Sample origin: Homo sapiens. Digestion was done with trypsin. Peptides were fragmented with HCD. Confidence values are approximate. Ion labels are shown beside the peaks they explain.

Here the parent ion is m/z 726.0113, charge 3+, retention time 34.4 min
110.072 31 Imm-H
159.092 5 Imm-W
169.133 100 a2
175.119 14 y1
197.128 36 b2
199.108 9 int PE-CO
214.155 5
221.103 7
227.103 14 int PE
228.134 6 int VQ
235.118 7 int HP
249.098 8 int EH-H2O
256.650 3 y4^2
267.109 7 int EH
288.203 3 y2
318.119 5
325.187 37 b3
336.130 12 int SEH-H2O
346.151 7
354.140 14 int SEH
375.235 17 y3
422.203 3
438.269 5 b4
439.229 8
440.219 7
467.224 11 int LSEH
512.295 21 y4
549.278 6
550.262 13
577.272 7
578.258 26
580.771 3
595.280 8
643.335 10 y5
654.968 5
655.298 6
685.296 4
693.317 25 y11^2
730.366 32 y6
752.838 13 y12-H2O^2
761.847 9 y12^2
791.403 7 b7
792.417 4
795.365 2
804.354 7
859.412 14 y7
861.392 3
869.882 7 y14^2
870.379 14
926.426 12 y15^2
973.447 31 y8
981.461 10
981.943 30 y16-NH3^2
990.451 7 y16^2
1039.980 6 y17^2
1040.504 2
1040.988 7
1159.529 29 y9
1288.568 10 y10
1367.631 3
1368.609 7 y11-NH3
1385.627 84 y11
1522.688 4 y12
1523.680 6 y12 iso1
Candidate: PVQLSEHPEWNESMHSLR (99%)
Modifications: none
Theoretical neutral mass: 2175.0167 Da
Precursor error: -2.1 ppm
Protein match: Soluble calcium-activated nucleotidase 1 (CANT1, Q8WVQ1)
Position in protein: 2-19
Taxon: Homo sapiens
Precursor neutral mass: 2175.012 Da